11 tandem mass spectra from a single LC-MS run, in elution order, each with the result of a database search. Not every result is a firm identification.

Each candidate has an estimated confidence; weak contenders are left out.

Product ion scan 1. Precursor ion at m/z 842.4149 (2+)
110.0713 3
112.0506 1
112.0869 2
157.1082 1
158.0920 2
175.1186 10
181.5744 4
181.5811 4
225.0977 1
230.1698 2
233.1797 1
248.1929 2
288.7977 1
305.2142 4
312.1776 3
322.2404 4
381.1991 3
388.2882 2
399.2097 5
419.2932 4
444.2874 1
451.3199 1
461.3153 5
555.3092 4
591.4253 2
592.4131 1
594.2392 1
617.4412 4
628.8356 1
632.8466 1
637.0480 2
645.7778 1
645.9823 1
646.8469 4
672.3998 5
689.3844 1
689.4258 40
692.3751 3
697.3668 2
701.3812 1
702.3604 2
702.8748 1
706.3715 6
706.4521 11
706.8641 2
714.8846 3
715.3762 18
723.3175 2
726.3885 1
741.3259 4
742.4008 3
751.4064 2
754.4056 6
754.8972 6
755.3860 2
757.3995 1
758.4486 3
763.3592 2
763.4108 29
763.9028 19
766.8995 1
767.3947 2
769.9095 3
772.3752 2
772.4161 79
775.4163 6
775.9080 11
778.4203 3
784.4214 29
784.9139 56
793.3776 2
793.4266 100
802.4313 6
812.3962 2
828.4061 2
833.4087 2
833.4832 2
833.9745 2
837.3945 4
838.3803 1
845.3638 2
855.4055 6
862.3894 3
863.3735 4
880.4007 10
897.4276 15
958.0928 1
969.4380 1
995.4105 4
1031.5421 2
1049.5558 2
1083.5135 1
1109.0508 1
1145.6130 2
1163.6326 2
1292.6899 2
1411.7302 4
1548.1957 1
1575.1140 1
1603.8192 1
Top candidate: (+304.21)-RLDS(+79.97)SGERSHR
ID confidence: 75%
Next best: (+304.21)-RLDSS(+79.97)GERSHR (prob. 20%)
Annotated peaks for the first candidate:
ion	m/z
parent-H3PO4(2+)	793.4266
b(3)	689.4258
y(8)-H3PO4	897.4276
y(1)	175.1186
b(10)-H3PO4(2+)	706.3715
y(3)	399.2097
b(1)	461.3153
b(3)-NH3	672.3998
b(10)-H3PO4	1411.7302
tag ion	305.2142
y(8)	995.4105
y(4)	555.3092
b(4)-H3PO4	758.4486
y(3)-H2O	381.1991
y(2)	312.1776
imm H	110.0713
parent-H2O(2+)	833.4087
b(7)-H3PO4	1031.5421
y(1)-NH3	158.0920
y(7)	828.4061
imm R-NH3	112.0869
y(1)-H2O	157.1082

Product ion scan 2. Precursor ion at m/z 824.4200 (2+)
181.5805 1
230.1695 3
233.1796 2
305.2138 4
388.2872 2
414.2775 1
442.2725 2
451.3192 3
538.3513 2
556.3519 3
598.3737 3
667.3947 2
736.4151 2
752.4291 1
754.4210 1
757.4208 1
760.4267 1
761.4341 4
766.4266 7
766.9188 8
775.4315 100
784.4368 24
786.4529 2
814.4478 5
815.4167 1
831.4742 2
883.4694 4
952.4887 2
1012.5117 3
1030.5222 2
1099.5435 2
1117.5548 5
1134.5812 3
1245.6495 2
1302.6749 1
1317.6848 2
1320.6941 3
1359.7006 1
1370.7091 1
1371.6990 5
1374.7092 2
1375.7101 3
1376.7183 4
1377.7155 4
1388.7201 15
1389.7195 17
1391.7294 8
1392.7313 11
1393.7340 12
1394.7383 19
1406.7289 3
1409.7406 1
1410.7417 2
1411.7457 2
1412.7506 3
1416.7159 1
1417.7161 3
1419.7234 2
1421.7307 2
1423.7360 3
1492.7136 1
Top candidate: (+304.21)-HRSES(+79.97)ESK(+304.21)
ID confidence: 90%
Next best: (+304.21)-HRS(+79.97)ESESK(+304.21) (prob. 5%)
Monoisotopic mass: 1646.8274 Da; Error: -1.2 ppm
Annotated peaks for the first candidate:
ion	m/z
parent-H3PO4(2+)	775.4315
b(4)	814.4478
b(5)-H3PO4	883.4694
tag ion	305.2138
b(6)-H3PO4	1012.5117
b(2)	598.3737
y(1)	451.3192
y(2)	538.3513
a(4)	786.4529
b(7)-H3PO4	1099.5435
y(6)-H3PO4	952.4887
y(3)	667.3947
y(4)-H3PO4	736.4151
b(1)	442.2725
parent-H2O(2+)	815.4167
a(1)	414.2775

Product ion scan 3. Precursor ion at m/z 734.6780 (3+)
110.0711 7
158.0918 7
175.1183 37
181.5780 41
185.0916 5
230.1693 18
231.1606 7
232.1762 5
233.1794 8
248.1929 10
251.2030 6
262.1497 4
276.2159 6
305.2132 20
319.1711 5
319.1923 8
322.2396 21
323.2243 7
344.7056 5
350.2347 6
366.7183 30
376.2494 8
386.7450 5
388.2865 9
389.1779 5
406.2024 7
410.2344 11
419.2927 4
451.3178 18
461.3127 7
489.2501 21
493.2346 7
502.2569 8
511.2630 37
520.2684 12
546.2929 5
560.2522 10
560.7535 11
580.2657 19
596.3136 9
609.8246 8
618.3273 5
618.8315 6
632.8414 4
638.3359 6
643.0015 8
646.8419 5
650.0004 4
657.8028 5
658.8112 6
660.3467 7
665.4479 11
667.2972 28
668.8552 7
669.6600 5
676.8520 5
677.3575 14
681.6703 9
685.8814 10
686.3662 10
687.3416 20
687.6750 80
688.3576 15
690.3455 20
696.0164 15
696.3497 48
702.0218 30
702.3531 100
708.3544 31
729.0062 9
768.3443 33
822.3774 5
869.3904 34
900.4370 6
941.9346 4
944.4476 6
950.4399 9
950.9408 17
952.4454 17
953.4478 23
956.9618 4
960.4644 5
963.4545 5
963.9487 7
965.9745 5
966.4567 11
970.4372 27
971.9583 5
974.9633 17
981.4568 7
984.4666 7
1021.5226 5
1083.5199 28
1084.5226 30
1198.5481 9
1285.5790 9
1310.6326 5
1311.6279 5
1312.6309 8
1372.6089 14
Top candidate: (+304.21)-RTTS(+79.97)SSDLTTTSSSSGSR
ID confidence: 75%
Next best: (+304.21)-RTT(+79.97)SSSDLTTTSSSSGSR (prob. 15%); (+304.21)-RT(+79.97)TSSSDLTTTSSSSGSR (prob. 5%)
Annotated peaks for the first candidate:
ion	m/z
b(7)-H3PO4(2+)	511.2630
y(1)	175.1183
y(9)	869.3904
y(8)	768.3443
y(11) isotope	1084.5226
b(4)-H3PO4(2+)	366.7183
parent-H3PO4(3+)	702.0218
y(11)	1083.5199
y(7)	667.2972
y(10)	970.4372
tag ion	305.2132
y(6)	580.2657
y(14)	1372.6089
b(5)-H3PO4(2+)	410.2344
b(7)(2+) isotope	560.7535
b(7)(2+)	560.2522
parent-NH3(3+)	729.0062
y(12)	1198.5481
y(13)	1285.5790
y(1)-NH3	158.0918
y(4)	406.2024
y(5)	493.2346
b(10)-H3PO4(2+)	668.8552
b(1)(2+)	231.1606
b(1)	461.3127
b(9)-H3PO4(2+) isotope	618.8315
b(9)-H3PO4(2+)	618.3273
b(7)-H3PO4	1021.5226
y(4)-NH3	389.1779
y(3)	319.1711
y(2)	262.1497

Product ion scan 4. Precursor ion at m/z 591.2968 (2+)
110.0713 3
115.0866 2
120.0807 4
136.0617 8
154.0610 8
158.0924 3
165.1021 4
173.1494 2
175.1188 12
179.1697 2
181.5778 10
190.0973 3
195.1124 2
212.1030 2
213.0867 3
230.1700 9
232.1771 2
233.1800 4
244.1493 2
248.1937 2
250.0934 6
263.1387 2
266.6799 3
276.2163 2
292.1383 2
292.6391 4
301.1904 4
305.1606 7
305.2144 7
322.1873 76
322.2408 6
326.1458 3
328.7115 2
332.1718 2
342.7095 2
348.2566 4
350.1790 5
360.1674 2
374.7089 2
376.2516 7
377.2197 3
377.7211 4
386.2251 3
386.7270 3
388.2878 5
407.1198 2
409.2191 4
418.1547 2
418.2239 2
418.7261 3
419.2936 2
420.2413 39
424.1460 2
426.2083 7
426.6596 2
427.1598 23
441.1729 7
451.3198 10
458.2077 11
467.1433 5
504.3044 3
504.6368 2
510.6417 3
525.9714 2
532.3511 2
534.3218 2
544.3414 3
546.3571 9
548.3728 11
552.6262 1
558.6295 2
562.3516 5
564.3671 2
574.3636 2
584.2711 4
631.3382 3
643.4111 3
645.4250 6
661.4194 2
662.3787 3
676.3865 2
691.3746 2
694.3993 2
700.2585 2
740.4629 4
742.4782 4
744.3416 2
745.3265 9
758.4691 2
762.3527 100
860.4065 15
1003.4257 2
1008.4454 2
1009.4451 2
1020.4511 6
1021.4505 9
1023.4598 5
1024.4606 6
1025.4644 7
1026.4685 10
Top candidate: (+304.21)-DPNNDFR
ID confidence: 95%
Monoisotopic mass: 1180.5797 Da; Error: -0.6 ppm
Annotated peaks:
ion	m/z
y(6)	762.3527
y(2)	322.1873
b(1)	420.2413
b(5)	860.4065
y(1)	175.1188
y(6)-NH3	745.3265
y(2)-NH3	305.1606
tag ion	305.2144
int PNND	441.1729
imm F	120.0807
b(3)	631.3382
y(1)-NH3	158.0924
int PNN	326.1458
int PN	212.1030
y(6)-H2O	744.3416

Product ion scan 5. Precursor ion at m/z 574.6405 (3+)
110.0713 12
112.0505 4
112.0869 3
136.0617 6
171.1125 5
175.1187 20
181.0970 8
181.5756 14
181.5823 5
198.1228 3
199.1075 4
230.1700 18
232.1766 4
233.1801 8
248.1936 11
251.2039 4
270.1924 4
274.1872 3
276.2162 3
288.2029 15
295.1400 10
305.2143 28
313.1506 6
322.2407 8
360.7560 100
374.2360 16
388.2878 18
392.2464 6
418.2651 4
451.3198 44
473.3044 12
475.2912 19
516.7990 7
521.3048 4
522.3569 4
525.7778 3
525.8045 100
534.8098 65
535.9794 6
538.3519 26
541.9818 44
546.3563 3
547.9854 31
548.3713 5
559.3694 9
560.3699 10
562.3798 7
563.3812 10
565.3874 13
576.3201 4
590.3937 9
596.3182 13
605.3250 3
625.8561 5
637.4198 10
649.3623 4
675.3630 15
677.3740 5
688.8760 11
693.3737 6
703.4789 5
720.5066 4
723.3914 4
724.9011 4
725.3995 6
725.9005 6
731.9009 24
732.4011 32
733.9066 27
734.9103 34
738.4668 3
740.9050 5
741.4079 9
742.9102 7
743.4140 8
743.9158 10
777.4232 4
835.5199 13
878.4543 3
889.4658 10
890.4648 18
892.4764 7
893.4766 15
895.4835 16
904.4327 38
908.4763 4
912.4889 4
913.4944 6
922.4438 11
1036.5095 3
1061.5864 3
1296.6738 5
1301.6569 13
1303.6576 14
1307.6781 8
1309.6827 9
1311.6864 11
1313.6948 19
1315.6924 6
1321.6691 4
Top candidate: (+304.21)-S(+79.97)VSDNDIRK(+304.21)
ID confidence: 85%
Next best: (+304.21)-SVS(+79.97)DNDIRK(+304.21) (prob. 15%)
Monoisotopic mass: 1720.9006 Da; Error: -0.5 ppm
Annotated peaks for the first candidate:
ion	m/z
y(3)(2+)	360.7560
y(1)	451.3198
parent-H3PO4(3+)	541.9818
b(6)-H3PO4	904.4327
tag ion	305.2143
y(5)(2+)	475.2912
b(4)-H3PO4	675.3630
b(2)-H3PO4	473.3044
y(2)-NH3	590.3937
y(3)-NH3	703.4789
y(8)(2+)	625.8561
y(3)	720.5066
y(7)(2+)	576.3201
y(4)(2+)	418.2651
imm R-NH3	112.0869

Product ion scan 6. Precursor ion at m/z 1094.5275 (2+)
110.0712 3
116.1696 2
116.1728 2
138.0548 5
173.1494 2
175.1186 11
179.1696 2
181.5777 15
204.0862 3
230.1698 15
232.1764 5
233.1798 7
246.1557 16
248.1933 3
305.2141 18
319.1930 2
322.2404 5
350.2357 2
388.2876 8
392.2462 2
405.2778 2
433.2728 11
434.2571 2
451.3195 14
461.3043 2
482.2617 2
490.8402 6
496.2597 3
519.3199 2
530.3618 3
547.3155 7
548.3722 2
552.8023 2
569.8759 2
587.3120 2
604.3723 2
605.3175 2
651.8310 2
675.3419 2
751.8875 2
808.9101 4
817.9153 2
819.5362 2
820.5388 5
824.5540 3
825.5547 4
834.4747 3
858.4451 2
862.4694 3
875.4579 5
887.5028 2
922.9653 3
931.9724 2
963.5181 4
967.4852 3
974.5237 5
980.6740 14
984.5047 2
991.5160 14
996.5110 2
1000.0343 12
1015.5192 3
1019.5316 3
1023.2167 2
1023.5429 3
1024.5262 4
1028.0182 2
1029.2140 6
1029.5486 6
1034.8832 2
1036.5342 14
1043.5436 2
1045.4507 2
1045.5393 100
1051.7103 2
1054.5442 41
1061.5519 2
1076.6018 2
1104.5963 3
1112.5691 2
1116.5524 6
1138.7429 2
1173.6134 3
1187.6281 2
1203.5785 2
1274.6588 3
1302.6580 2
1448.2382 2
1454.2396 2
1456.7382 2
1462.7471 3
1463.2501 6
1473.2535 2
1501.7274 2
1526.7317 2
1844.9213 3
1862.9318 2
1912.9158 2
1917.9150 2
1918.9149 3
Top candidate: (+304.21)-QNPSRC(+57.02)S(+79.97)VSLSNVEAR
ID confidence: 95%
Monoisotopic mass: 2187.0428 Da; Error: -1.1 ppm
Annotated peaks:
ion	m/z
parent-H3PO4(2+)	1045.5393
tag ion	305.2141
y(2)	246.1557
b(1)	433.2728
y(1)	175.1186
b(2)	547.3155
b(7)-H3PO4	1116.5524
y(9)	974.5237
y(8)	875.4579
b(12)-H3PO4(2+)	808.9101
b(14)-H3PO4(2+)	922.9653
b(14)-H3PO4	1844.9213
a(1)	405.2778
b(9)-H3PO4	1302.6580
b(11)-H3PO4(2+)	751.8875
a(2)	519.3199
b(9)-H3PO4(2+)	651.8310
y(6)	675.3419
y(11)-H3PO4	1203.5785
b(5)	887.5028
y(10)-H3PO4	1043.5436

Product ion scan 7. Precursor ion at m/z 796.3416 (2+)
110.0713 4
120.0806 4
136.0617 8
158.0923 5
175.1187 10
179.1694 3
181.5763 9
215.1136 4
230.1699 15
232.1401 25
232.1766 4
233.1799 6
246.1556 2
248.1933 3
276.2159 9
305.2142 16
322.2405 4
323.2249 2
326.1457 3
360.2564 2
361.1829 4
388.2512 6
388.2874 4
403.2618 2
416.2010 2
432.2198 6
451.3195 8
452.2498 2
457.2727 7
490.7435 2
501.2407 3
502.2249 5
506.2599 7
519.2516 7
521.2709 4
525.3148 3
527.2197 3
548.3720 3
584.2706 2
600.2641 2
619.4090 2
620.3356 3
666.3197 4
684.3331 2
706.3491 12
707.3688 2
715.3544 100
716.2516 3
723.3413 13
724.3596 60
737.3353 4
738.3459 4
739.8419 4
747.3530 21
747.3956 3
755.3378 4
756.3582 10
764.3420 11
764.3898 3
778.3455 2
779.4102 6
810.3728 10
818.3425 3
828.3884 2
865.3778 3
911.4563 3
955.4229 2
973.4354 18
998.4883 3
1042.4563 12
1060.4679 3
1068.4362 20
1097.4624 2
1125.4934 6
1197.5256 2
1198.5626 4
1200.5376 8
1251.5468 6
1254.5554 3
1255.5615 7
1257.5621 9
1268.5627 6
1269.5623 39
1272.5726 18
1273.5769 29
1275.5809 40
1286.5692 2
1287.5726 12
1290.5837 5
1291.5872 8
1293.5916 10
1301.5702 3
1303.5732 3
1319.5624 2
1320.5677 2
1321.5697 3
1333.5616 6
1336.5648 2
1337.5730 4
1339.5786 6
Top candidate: (+304.21)-M(+15.99)S(+79.97)YSGFSAEGR
ID confidence: 99%
Monoisotopic mass: 1590.6710 Da; Error: -1.5 ppm
Annotated peaks:
ion	m/z
y(2)	232.1401
parent-H3PO4(2+)	747.3530
y(9)	973.4354
tag ion	305.2142
y(7)	723.3413
y(10)-H3PO4	1042.4563
parent-CH4SO(2+)	764.3420
y(1)	175.1187
y(8)	810.3728
y(5)	519.2516
y(4)	432.2198
y(1)-NH3	158.0923
y(5)-NH3	502.2249
y(6)	666.3197
y(2)-NH3	215.1136
y(3)	361.1829
b(2)-H3PO4	521.2709
imm F	120.0806
y(5)-H2O	501.2407
y(9)-H2O	955.4229
b(1)	452.2498
b(5)-H3PO4	828.3884
b(3)-H3PO4	684.3331

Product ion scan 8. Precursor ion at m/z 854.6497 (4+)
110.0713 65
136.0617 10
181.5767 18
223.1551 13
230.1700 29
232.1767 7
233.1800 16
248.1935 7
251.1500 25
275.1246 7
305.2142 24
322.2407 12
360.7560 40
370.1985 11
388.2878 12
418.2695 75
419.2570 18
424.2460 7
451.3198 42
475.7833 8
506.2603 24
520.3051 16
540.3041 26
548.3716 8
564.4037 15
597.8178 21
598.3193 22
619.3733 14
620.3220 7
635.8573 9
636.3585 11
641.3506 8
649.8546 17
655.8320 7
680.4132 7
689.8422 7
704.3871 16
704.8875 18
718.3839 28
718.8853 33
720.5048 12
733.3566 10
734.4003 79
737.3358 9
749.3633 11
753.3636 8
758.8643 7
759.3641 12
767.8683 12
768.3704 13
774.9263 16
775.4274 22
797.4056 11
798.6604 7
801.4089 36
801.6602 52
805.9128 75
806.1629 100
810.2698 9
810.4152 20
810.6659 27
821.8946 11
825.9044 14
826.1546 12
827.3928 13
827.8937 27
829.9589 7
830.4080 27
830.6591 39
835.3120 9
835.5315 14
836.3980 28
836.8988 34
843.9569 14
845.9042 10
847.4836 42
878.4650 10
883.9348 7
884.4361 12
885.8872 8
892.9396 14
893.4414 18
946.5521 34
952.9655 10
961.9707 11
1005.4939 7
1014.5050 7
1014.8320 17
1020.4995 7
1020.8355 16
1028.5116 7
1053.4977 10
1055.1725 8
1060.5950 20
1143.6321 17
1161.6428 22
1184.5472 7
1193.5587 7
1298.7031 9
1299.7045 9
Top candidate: (+304.21)-NTVDLVNTHHLHS(+79.97)SS(+79.97)DDEDDRLK(+304.21)
ID confidence: 70%
Next best: (+304.21)-NTVDLVNTHHLHS(+79.97)S(+79.97)SDDEDDRLK(+304.21) (prob. 15%); (+304.21)-NTVDLVNTHHLHSS(+79.97)S(+79.97)DDEDDRLK(+304.21) (prob. 10%)
Annotated peaks for the first candidate:
ion	m/z
b(4)	734.4003
y(4)(2+)	418.2695
imm H	110.0713
y(1)	451.3198
b(5)	847.4836
y(3)(2+)	360.7560
b(6)	946.5521
b(10)(2+) isotope	718.8853
b(10)(2+)	718.3839
y(6)(2+)	540.3041
tag ion	305.2142
b(11)(2+) isotope	775.4274
b(8)	1161.6428
y(7)(2+) isotope	598.3193
y(7)(2+)	597.8178
b(7)	1060.5950
b(1)	419.2570
b(9)(2+)	649.8546
b(8)-H2O	1143.6321
b(2)	520.3051
b(11)(2+)	774.9263
y(2)	564.4037
y(4)	835.5315
b(3)	619.3733
y(3)	720.5048
y(10)-H3PO4(2+)	733.3566
b(9) isotope	1299.7045
b(9)	1298.7031
y(5)(2+)	475.7833
y(9)-H3PO4(2+)	689.8422

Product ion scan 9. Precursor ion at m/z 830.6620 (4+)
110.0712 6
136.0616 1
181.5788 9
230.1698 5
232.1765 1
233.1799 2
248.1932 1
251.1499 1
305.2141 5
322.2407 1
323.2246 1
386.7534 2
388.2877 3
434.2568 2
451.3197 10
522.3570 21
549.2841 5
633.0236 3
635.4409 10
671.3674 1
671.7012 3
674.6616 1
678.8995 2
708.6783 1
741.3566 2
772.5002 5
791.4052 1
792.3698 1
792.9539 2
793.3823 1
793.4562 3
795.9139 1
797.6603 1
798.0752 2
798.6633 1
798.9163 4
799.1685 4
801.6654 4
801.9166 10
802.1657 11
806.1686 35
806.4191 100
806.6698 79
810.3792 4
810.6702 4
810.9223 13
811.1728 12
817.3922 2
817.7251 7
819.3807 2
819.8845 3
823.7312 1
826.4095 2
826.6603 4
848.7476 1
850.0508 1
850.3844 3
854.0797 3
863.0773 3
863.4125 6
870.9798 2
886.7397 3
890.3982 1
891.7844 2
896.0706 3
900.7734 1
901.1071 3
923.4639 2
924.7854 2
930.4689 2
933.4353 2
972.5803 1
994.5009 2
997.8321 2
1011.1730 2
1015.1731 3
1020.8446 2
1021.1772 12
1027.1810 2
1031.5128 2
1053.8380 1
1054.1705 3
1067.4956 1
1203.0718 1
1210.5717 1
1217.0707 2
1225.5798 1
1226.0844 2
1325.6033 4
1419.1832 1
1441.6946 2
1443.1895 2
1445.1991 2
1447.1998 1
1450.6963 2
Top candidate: (+304.21)-EDSSSLASEDRSS(+79.97)VEREVAEHLAK(+304.21)
ID confidence: 55%
Next best: (+304.21)-EDSSSLASEDRS(+79.97)SVEREVAEHLAK(+304.21) (prob. 40%)
Annotated peaks for the first candidate:
ion	m/z
parent-H3PO4(4+) isotope	806.4191
parent-H3PO4(4+) 2nd isotope	806.6698
parent-H3PO4(4+)	806.1686
y(2)	522.3570
y(1)	451.3197
y(3)	635.4409
imm H	110.0712
b(2)	549.2841
tag ion	305.2141
y(4)	772.5002
parent-NH3(4+) isotope	826.6603
b(5)	810.3792
b(10)	1325.6033
b(20)(3+) isotope	850.3844
b(13)-H3PO4(2+) isotope	819.8845
y(11)(2+) isotope	793.4562
y(4)(2+)	386.7534
b(1)	434.2568
b(20)-H3PO4(2+) isotope	1226.0844
b(6)	923.4639
parent-NH3(4+)	826.4095
b(13)-H3PO4(2+)	819.3807
b(7)	994.5009
y(9)(2+)	678.8995
b(11)(2+)	741.3566
y(13)-H3PO4(2+)	870.9798
y(11)(2+)	792.9539
b(22)(3+)	933.4353
y(6)	972.5803
b(20)(3+)	850.0508
b(20)-H3PO4(2+)	1225.5798
b(5)-H2O	792.3698
b(9)	1210.5717

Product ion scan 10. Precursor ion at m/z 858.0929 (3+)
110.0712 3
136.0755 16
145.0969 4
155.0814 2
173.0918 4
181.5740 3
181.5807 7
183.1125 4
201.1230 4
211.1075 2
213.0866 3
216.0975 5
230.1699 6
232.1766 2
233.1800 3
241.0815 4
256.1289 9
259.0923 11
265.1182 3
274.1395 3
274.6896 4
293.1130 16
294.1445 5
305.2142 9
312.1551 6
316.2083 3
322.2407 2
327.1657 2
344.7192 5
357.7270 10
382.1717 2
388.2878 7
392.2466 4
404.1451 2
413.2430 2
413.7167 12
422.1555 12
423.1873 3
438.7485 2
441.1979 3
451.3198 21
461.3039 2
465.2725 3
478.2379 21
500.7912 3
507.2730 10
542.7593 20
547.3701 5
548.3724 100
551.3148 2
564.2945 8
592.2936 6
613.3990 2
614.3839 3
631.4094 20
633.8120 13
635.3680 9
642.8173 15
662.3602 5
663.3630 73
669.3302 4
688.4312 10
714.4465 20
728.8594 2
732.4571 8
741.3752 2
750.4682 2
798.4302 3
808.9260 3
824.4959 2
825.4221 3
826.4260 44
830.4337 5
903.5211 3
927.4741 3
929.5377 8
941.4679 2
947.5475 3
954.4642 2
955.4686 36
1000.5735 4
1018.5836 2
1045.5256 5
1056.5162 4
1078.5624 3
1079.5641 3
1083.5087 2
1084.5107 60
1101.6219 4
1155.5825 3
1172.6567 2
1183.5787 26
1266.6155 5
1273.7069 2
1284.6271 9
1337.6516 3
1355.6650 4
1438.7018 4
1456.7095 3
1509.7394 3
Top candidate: (+304.21)-SDGVYEEVTATASQTT(+79.97)PK(+304.21)
ID confidence: 99%
Monoisotopic mass: 2571.2602 Da; Error: -1.3 ppm
Annotated peaks:
ion	m/z
y(2)	548.3724
b(4)	663.3630
b(7)	1084.5107
b(5)	826.4260
b(6)	955.4686
b(8)	1183.5787
y(1)	451.3198
y(3)-H3PO4	631.4094
int YE	293.1130
imm Y	136.0755
int YEE	422.1555
int EE	259.0923
b(2)	507.2730
int TAT-H2O	256.1289
a(4)	635.3680
tag ion	305.2142
b(9)	1284.6271
b(3)	564.2945
y(4)-H3PO4	732.4571
b(9)-H2O	1266.6155
y(4)	830.4337
int SQ	216.0975
y(6)	1045.5256
a(7)	1056.5162
b(10)	1355.6650
int TA-CO	145.0969
int EE-H2O	241.0815
int TA	173.0918
b(11)-H2O	1438.7018
int VT-H2O	183.1125
y(2)(2+)	274.6896
b(1)	392.2466
int VT	201.1230
y(6)-H3PO4	947.5475
a(5)	798.4302
y(3)-H3PO4(2+)	316.2083
b(10)-H2O	1337.6516
b(11)	1456.7095
b(12)-H2O	1509.7394
int TAT	274.1395
a(6)	927.4741
a(8)	1155.5825
int YE-CO	265.1182
int YEE-H2O	404.1451
y(7)-H3PO4	1018.5836
int TA-H2O	155.0814
y(5)-NH3	941.4679

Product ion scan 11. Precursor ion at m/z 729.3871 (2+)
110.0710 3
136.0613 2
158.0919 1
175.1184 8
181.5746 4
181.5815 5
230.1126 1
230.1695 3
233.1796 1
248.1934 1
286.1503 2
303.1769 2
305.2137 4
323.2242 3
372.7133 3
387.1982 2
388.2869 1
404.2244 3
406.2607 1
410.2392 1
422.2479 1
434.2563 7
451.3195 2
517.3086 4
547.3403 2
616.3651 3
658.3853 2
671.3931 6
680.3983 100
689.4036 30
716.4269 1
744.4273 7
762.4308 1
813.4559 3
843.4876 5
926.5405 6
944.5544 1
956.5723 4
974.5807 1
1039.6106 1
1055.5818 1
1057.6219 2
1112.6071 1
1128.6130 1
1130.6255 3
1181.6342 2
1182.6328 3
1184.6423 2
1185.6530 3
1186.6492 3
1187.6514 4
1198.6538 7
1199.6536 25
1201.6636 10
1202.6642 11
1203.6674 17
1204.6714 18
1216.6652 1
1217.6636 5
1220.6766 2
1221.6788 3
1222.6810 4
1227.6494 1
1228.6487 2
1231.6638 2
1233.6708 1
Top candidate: (+304.21)-ELS(+79.97)QVLTQR
ID confidence: 99%
Monoisotopic mass: 1456.7611 Da; Error: -1.0 ppm
Annotated peaks:
ion	m/z
parent-H3PO4(2+)	680.3983
y(1)	175.1184
b(1)	434.2563
y(6)	744.4273
y(8)-H3PO4	926.5405
b(5)-H3PO4	843.4876
y(4)	517.3086
b(6)-H3PO4	956.5723
tag ion	305.2137
y(7)-H3PO4	813.4559
b(3)-H3PO4	616.3651
y(3)	404.2244
y(3)-NH3	387.1982
b(2)	547.3403
y(2)-NH3	286.1503
y(2)	303.1769
b(7)-H3PO4	1057.6219
y(1)-NH3	158.0919
int TQ	230.1126
a(1)	406.2607

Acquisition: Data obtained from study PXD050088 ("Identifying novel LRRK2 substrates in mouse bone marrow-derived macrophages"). Source species: Mus musculus. The study asks how the Parkinson's disease-linked LRRK2 G2019S variant, and a kinase-dead D1994A mutant, change LRRK2 substrate phosphorylation in mouse bone marrow-derived macrophages after lysosomal damage. Wild-type and mutant macrophages, untreated or treated with LLOMe, were compared by TMTpro 16-plex proteomics and phosphoproteomics with four replicates per condition. Experimental condition: material: bone marrow-derived macrophages. Protease: trypsin. Instrument and fragmentation method: Orbitrap Eclipse, HCD.